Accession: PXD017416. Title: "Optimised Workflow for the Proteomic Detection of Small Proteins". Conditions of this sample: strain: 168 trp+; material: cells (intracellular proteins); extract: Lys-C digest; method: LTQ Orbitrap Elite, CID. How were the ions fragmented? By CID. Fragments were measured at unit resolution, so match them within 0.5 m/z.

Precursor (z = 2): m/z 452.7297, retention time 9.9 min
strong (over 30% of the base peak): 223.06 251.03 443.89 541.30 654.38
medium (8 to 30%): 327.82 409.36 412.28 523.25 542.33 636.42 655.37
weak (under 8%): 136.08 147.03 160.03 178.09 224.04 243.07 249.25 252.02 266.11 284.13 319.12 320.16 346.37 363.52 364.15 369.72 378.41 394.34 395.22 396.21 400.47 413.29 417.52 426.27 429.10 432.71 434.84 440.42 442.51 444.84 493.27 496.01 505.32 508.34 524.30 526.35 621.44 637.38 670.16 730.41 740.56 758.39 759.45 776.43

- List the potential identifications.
  SYLEQHK - very strong

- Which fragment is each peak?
  y1: 147.03
y2: 284.13
y3: 412.28
y4: 541.30
y5: 654.38
y5^2: 327.82
y6^2: 409.36
b2: 251.03
b3: 364.15
b4: 493.27
b6: 758.39
y2-H2O: 266.11
y3-H2O: 394.34
y4-H2O: 523.25
y5-H2O: 636.42
a2: 223.06
parent-H2O^2: 443.89
immonium Y: 136.08
y3 iso1: 413.29
y4 iso1: 542.33
y5 iso1: 655.37
b6 iso1: 759.45

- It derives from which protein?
  UPF0297 protein YrzL (yrzL, Q7WY61), residues 80 to 86.

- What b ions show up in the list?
  b2, b3, b4 and b6.